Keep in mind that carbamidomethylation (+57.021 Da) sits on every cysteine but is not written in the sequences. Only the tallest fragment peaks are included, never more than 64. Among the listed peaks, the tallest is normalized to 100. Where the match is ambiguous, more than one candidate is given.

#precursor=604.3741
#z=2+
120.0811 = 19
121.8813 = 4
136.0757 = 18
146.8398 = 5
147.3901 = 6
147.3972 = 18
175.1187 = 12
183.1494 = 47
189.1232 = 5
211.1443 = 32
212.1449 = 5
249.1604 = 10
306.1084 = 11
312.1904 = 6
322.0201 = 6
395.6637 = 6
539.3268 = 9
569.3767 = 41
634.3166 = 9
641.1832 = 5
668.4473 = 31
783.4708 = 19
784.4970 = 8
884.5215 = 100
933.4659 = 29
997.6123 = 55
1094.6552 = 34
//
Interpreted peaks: 175.1187: y1; 569.3767: y5; 668.4473: y6; 783.4708: y7; 884.5215: y8; 997.6123: y9; 1094.6552: y10; 211.1443: b2; 183.1494: a2; 312.1904: internal PLT
Ranking:
#1 LPLTDVPVVVR - 0.99
Share of listed intensity explained: 68% | Bond coverage: 7 of 10 | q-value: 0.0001 | Source protein: Glycine--tRNA ligase (LOC113494610, A0A7E5VKI3) | Location: 692-702 | Protein's organism: Trichoplusia ni | Neutral mass: 1206.734 Da | Residues whose order the peaks leave open: P7-V10

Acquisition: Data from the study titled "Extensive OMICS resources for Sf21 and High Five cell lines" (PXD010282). The study's record names Spodoptera frugiperda and Trichoplusia ni. Peptides were produced with trypsin as the protease. Charge deconvolution was applied to those fragments whose charge was readable.